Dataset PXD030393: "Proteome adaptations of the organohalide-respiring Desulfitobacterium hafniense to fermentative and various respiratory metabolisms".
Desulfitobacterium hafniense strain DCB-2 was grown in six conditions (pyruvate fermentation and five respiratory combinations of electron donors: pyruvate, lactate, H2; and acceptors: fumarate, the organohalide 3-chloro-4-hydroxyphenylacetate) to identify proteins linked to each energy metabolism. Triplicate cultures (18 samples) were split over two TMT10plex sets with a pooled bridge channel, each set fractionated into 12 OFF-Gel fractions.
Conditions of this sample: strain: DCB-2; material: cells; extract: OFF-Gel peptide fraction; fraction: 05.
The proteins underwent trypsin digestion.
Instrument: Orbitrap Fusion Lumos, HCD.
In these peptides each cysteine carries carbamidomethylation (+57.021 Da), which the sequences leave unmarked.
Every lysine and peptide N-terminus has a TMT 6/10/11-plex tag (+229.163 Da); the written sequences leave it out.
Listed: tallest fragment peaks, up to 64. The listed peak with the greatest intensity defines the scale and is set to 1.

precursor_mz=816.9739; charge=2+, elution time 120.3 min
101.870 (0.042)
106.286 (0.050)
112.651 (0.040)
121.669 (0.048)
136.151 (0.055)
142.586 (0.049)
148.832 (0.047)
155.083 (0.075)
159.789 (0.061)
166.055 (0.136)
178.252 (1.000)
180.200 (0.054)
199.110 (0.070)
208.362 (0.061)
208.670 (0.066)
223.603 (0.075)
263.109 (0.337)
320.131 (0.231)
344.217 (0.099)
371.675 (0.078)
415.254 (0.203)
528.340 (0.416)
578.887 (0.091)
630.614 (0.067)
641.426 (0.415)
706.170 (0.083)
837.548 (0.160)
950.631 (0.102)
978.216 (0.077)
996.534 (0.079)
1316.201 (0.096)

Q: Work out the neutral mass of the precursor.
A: Taking the proton mass 1.00728 off the m/z and then multiplying by 2 gives 1631.933 Da.

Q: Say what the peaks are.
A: {"166.055": "y1", "263.109": "y2", "320.131": "y3", "344.217": "b1", "415.254": "b2", "528.340": "b3", "641.426": "b4", "837.548": "b6", "950.631": "b7", "199.110": "y2-CH4SO", "155.083": "internal GP"}

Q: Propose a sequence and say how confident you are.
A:
1) NAILPVITYVGPM(+15.99), very high, 98%